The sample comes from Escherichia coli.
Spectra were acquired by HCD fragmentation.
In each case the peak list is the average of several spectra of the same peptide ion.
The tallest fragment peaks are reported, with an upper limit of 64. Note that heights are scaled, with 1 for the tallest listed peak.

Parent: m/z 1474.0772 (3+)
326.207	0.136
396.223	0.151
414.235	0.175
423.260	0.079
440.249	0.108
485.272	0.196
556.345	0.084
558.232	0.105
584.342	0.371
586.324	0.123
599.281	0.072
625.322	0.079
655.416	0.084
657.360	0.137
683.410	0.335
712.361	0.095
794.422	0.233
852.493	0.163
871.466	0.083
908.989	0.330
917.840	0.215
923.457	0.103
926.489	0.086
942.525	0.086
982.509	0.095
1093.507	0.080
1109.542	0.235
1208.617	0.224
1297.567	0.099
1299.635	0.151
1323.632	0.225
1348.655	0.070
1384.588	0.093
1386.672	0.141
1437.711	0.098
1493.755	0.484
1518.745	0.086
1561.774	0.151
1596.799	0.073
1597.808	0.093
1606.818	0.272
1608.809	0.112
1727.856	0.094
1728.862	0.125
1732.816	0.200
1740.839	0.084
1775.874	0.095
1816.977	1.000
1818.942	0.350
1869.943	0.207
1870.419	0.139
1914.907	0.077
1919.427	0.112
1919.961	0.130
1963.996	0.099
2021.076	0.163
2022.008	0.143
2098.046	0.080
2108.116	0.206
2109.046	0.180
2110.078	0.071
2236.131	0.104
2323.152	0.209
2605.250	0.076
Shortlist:
1. GDKLAVVSTANQDSPLMGEAISGASGFPILGLDVWEHAYYLK (high, 99%)
Calculated mass: 4419.2097 Da; Matched intensity: 66%; Bonds covered: 26 of 41
Ion assignments:
| m/z | ion |
|---|---|
| 1816.977 | y15 |
| 1493.755 | y12 |
| 584.342 | b6 |
| 683.410 | b7 |
| 908.989 | y15^2 |
| 1606.818 | y13 |
| 1109.542 | y8 |
| 794.422 | y6 |
| 1323.632 | y10 |
| 1208.617 | y9 |
| 2323.152 | y21 |
| 2108.116 | y18 |
| 485.272 | b5 |
| 414.235 | b4 |
| 2021.076 | y17 |
| 1299.635 | b13 |
| 396.223 | b4-H2O |
| 1386.672 | b14 |
| 657.360 | y5 |
| 1728.862 | b17 iso1 |
| 586.324 | y4 |
| 2236.131 | y20 |
| 923.457 | y7 |
| 1963.996 | y16 |
| 982.509 | y16^2 |
| 1727.856 | b17 |
| 1597.808 | b33-H2O^2 |
| 942.525 | b10 |
| 556.345 | a6 |
| 1740.839 | b35-NH3^2 |
| 655.416 | a7 |
| 871.466 | b9 |
| 2098.046 | b21 |
| 423.260 | y3 |
| 1596.799 | b16 |
| 599.281 | int(PLMGEA) |